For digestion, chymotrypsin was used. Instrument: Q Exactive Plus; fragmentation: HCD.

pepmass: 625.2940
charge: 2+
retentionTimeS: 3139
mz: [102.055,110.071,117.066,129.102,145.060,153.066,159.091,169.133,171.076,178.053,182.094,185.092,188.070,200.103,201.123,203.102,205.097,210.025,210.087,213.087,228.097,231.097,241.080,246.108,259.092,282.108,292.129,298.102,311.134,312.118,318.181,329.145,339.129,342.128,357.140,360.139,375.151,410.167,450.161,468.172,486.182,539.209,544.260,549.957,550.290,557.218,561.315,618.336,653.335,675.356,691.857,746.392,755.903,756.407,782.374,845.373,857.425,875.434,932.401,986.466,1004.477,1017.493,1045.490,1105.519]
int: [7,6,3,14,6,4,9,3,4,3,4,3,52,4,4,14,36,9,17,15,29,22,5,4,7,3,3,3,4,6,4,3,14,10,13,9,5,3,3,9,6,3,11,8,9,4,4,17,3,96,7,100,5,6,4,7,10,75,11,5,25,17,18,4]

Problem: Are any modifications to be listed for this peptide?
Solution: No modification to report.

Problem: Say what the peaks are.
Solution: imm. E at 102.055, a2 at 117.066, b2 at 145.060, imm. W at 159.091, SL internal at 201.123, TE-CO internal at 203.102, y1 at 205.097, TE-H2O internal at 213.087, b3-H2O at 228.097, TE internal at 231.097, EE-H2O internal at 241.080, b3 at 246.108, EE internal at 259.092, y2 at 318.181, TEE-H2O internal at 342.128, b4-H2O at 357.140, TEE internal at 360.139, b4 at 375.151, b5-H2O at 486.182, y10-H2O(2+) at 544.260, b6-H2O at 557.218, y4 at 561.315, y5 at 618.336, y6 at 675.356, y7 at 746.392, b9 at 845.373, y8-H2O at 857.425, y8 at 875.434, b10 at 932.401, y9-H2O at 986.466, y9 at 1004.477, a11 at 1017.493, b11 at 1045.490, y10 at 1105.519

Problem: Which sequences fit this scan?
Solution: {"GSTEEAGGRSLW": 0.99}